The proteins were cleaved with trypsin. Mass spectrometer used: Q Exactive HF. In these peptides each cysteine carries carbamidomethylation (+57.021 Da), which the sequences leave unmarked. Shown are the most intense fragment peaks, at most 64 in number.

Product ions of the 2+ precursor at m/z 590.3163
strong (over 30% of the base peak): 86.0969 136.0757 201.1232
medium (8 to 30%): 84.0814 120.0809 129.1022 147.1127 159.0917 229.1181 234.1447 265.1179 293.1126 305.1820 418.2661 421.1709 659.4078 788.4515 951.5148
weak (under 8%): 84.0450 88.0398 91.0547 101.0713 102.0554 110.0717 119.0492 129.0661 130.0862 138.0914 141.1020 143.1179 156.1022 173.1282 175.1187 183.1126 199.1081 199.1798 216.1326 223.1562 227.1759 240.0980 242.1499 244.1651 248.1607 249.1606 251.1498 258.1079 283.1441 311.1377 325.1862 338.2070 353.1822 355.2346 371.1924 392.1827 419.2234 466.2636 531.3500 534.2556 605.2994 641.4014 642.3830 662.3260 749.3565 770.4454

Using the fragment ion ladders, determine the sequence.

Precursor at m/z 590.3163 and 2+, hence neutral mass 1178.618 Da.

The y-ion series, read from the C-terminus, with a start of 19.018 (water plus a proton):
y1 147.1127: +128.0949 = K
y2 234.1447: +87.0320 = S
y3 305.1820: +71.0373 = A
y4 418.2661: +113.0841 = L/I
y5 531.3500: +113.0839 = L/I
y6 659.4078: +128.0578 = Q
y7 788.4515: +129.0437 = E
y8 951.5148: +163.0633 = Y
Spacing between the final y ion and MH+: 228.11 = a gap that could be D + L/I, or E + V, or M + P

From a start of one proton (1.007), the b ions read from the N-terminal end:
b2 229.1181: +228.1108 = a gap that could be D + L/I, or E + V, or M + P
b3 392.1827: +163.0646 = Y

These steps get as far as [228.1108]YEQLLASK, leaving the gaps open. I and L are not distinguished.

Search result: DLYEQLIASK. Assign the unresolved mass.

228.1108 Da is DL, whose residues add up to 228.111.
The whole peptide comes to 1178.618 Da, against 1178.618 measured.

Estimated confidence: 99%
What each peak is:
147.1127 y1
234.1447 y2
305.1820 y3
418.2661 y4
531.3500 y5
659.4078 y6
788.4515 y7
951.5148 y8
229.1181 b2
392.1827 b3
129.1022 y1-H2O
130.0862 y1-NH3
216.1326 y2-H2O
641.4014 y6-H2O
642.3830 y6-NH3
770.4454 y7-H2O
88.0398 a1
201.1232 a2
199.1798 int. LI-CO
227.1759 int. LI
240.0980 int. EQ-H2O
242.1499 int. QL
258.1079 int. EQ
265.1179 int. YE-CO
293.1126 int. YE
353.1822 int. EQL-H2O
355.2346 int. QLI
371.1924 int. EQL
421.1709 int. YEQ
534.2556 int. LYEQ
84.0450 imm(E-H2O)
84.0814 imm(K-NH3)
86.0969 imm(L/I)
101.0713 imm(Q)
102.0554 imm(E)
136.0757 imm(Y)